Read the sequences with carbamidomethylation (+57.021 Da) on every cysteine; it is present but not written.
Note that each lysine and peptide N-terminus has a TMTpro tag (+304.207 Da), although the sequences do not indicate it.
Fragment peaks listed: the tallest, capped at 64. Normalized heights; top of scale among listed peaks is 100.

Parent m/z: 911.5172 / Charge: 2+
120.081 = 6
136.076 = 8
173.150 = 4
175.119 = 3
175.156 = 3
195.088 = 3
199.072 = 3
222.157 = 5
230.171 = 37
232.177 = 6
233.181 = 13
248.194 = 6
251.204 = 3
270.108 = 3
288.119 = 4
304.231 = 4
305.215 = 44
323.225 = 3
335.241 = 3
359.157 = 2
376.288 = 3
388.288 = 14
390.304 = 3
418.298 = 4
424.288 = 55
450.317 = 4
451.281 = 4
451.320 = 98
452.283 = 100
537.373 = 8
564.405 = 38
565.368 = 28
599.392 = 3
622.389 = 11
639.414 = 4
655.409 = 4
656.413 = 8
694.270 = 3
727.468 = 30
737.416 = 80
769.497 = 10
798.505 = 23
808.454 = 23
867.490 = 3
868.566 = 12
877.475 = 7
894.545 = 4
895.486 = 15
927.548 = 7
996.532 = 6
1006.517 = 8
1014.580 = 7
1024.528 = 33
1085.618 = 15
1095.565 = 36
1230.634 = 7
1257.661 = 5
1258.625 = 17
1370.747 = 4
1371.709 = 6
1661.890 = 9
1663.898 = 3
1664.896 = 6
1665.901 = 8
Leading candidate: FLGDASEAYLK - 99%
Elemental formula: C72[13C]14H134N14[15N]4O24; Precursor mass error: +1.6 ppm; Matched intensity: 79%; From protein: Zinc finger FYVE domain-containing protein 1 (Zfyve1, D4A3T4); Residues: 279-289; Species: Rattus norvegicus; Precursor neutral mass: 1821.020 Da
Peak identities:
120.081 = 6 <immonium F>
136.076 = 8 <immonium Y>
173.150 = 4 <?>
175.119 = 3 <?>
175.156 = 3 <?>
195.088 = 3 <?>
199.072 = 3 <?>
222.157 = 5 <?>
230.171 = 37 <?>
232.177 = 6 <?>
233.181 = 13 <?>
248.194 = 6 <?>
251.204 = 3 <?>
270.108 = 3 <internal ASE-H2O>
288.119 = 4 <internal ASE>
304.231 = 4 <?>
305.215 = 44 <cleaved tag>
323.225 = 3 <?>
335.241 = 3 <?>
359.157 = 2 <internal ASEA>
376.288 = 3 <?>
388.288 = 14 <?>
390.304 = 3 <?>
418.298 = 4 <?>
424.288 = 55 <a1>
450.317 = 4 <?>
451.281 = 4 <?>
451.320 = 98 <y1>
452.283 = 100 <b1>
537.373 = 8 <a2>
564.405 = 38 <y2>
565.368 = 28 <b2>
599.392 = 3 <?>
622.389 = 11 <b3>
639.414 = 4 <?>
655.409 = 4 <?>
656.413 = 8 <?>
694.270 = 3 <?>
727.468 = 30 <y3>
737.416 = 80 <b4>
769.497 = 10 <?>
798.505 = 23 <y4>
808.454 = 23 <b5>
867.490 = 3 <a6>
868.566 = 12 <?>
877.475 = 7 <b6-H2O>
894.545 = 4 <?>
895.486 = 15 <b6>
927.548 = 7 <y5>
996.532 = 6 <a7>
1006.517 = 8 <b7-H2O>
1014.580 = 7 <y6>
1024.528 = 33 <b7>
1085.618 = 15 <y7>
1095.565 = 36 <b8>
1230.634 = 7 <a9>
1257.661 = 5 <y9>
1258.625 = 17 <b9>
1370.747 = 4 <y10>
1371.709 = 6 <b10>
1661.890 = 9 <?>
1663.898 = 3 <?>
1664.896 = 6 <?>
1665.901 = 8 <?>

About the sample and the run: Taxonomy: Rattus norvegicus. Conditions of this sample: material: whole brain. The peptides result from digestion with trypsin. Instrument = Orbitrap Fusion; fragmentation = HCD.